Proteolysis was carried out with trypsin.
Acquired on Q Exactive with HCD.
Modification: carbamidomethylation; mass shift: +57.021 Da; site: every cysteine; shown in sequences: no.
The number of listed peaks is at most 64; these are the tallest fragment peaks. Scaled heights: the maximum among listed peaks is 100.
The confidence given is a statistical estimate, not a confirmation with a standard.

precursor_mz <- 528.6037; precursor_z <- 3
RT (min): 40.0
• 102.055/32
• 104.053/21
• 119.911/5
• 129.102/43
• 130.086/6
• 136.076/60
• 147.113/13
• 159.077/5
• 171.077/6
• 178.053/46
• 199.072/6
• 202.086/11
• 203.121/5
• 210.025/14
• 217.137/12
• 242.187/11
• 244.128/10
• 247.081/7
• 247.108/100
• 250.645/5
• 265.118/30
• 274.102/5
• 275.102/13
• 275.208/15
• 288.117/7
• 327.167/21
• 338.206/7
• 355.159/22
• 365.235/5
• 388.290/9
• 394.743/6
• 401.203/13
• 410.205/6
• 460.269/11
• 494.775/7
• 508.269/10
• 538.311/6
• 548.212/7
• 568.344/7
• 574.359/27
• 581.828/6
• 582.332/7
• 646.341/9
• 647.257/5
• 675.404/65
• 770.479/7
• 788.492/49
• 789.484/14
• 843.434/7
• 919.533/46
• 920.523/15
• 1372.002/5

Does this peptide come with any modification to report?
No, there is none to report.

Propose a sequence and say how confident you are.
EYESGVMLTGELKK
Certainty: 99%

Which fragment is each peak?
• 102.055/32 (a1)
• 104.053/21 (immonium M)
• 119.911/5 (?)
• 129.102/43 (y1-H2O)
• 130.086/6 (y1-NH3)
• 136.076/60 (immonium Y)
• 147.113/13 (y1)
• 159.077/5 (int TG)
• 171.077/6 (?)
• 178.053/46 (?)
• 199.072/6 (?)
• 202.086/11 (?)
• 203.121/5 (?)
• 210.025/14 (?)
• 217.137/12 (?)
• 242.187/11 (int LK)
• 244.128/10 (int SGV)
• 247.081/7 (?)
• 247.108/100 (?)
• 250.645/5 (?)
• 265.118/30 (a2)
• 274.102/5 (int ESG)
• 275.102/13 (b2-H2O)
• 275.208/15 (y2)
• 288.117/7 (int TGE)
• 327.167/21 (?)
• 338.206/7 (y6++)
• 355.159/22 (?)
• 365.235/5 (?)
• 388.290/9 (y3)
• 394.743/6 (y7++)
• 401.203/13 (int LTGE)
• 410.205/6 (?)
• 460.269/11 (y8++)
• 494.775/7 (?)
• 508.269/10 (?)
• 538.311/6 (y10++)
• 548.212/7 (?)
• 568.344/7 (?)
• 574.359/27 (y5)
• 581.828/6 (y11++)
• 582.332/7 (y11++ isotope)
• 646.341/9 (y12++)
• 647.257/5 (b6-H2O)
• 675.404/65 (y6)
• 770.479/7 (y7-H2O)
• 788.492/49 (y7)
• 789.484/14 (?)
• 843.434/7 (?)
• 919.533/46 (y8)
• 920.523/15 (?)
• 1372.002/5 (?)

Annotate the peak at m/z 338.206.
Ion: y6++. m/z: 338.206. Corresponds to the last 6 residues (TGELKK), charge 2+.